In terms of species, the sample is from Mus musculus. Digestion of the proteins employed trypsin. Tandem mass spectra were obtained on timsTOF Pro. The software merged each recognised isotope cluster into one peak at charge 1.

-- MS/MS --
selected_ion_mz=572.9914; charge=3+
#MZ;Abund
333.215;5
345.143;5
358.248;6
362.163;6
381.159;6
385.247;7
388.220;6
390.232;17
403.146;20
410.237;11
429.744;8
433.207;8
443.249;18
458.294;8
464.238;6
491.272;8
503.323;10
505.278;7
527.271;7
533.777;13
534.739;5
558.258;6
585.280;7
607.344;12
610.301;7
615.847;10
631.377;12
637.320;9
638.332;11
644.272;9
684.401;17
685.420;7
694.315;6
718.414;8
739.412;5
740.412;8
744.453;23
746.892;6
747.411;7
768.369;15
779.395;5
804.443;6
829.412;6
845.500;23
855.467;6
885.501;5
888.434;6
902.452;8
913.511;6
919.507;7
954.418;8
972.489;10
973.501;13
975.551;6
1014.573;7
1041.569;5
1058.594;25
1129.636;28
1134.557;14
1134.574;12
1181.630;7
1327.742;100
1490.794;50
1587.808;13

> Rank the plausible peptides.
IIYPTAPSRPYTPLK (99%)

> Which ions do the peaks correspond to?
{"b3": 390.23, "internal-YPTA": 433.21, "y12^3": 443.25, "y4": 458.29, "b9-18^2": 491.27, "y11-17^2": 607.34, "y11^2": 615.85, "y6": 718.41, "y9-17": 1041.57, "y9": 1058.59, "y10": 1129.64, "y12": 1327.74, "y13": 1490.79}